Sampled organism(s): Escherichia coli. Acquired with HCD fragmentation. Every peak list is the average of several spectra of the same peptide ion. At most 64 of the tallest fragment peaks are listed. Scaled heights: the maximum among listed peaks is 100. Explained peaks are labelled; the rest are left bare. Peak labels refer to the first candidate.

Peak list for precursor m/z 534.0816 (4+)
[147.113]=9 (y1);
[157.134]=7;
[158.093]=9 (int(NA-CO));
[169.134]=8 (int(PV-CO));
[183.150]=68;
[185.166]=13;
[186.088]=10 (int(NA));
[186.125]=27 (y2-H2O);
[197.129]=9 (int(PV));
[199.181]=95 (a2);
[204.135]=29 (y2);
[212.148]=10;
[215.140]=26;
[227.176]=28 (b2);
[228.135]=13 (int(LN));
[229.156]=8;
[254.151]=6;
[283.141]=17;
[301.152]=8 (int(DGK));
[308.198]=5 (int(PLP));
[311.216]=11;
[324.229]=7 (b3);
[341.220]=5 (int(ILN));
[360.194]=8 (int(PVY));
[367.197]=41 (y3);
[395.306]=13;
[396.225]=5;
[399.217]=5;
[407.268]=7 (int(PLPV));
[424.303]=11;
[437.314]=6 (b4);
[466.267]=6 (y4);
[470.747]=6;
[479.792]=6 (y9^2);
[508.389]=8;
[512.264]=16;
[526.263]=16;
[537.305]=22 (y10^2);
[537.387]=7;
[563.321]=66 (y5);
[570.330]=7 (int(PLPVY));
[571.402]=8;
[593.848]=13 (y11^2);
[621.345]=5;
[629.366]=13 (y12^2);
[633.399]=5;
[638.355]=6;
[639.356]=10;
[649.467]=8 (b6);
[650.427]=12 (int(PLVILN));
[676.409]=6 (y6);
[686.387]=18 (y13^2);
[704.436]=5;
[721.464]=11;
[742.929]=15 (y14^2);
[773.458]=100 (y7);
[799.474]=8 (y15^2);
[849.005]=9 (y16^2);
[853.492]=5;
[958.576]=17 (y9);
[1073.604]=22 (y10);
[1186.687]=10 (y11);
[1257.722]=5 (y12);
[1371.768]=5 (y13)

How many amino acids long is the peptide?
20 amino acid residues.

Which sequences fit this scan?
#1 LIPLVILNALDGKPLPVYGK (99%)